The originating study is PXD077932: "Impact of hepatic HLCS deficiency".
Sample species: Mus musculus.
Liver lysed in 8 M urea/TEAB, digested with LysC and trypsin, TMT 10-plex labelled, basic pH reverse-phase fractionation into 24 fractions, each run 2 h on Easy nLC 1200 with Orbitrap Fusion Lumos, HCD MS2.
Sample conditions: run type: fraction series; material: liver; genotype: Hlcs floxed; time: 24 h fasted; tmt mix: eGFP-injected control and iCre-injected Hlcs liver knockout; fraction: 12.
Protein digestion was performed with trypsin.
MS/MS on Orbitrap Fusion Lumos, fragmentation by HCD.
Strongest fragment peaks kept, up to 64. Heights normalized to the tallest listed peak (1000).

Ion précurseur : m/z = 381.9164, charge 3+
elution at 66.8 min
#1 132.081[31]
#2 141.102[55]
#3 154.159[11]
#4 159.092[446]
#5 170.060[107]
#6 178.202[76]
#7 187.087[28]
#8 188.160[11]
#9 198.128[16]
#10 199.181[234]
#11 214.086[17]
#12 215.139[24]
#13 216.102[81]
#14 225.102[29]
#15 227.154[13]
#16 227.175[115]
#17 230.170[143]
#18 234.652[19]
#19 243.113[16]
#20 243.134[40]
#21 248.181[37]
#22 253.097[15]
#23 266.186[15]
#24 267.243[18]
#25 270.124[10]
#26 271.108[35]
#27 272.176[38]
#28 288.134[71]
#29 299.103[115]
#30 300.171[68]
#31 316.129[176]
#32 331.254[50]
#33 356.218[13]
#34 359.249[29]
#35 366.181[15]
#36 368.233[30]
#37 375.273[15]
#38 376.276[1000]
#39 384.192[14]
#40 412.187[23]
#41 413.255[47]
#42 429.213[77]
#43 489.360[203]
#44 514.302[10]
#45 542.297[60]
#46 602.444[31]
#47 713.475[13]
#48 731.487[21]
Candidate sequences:
#1 IIWELIK(+229.16) | weak
#2 LIWEILK(+229.16) | weak
Leucine and isoleucine cannot be told apart here.
Identified fragments (best match):
- 376.276: y1
- 159.092: immonium W
- 199.181: a2
- 489.360: y2
- 316.129: int WE
- 230.170: tag ion
- 227.175: b2
- 429.213: int IWE
- 288.134: int WE-28
- 300.171: int IW
- 542.297: b4
- 413.255: b3
- 243.134: int EL
- 272.176: int IW-28
- 602.444: y3
- 359.249: y1-17
- 215.139: int EL-28
- 731.487: y4
- 713.475: y4-18
- 356.218: int ELI
- 514.302: a4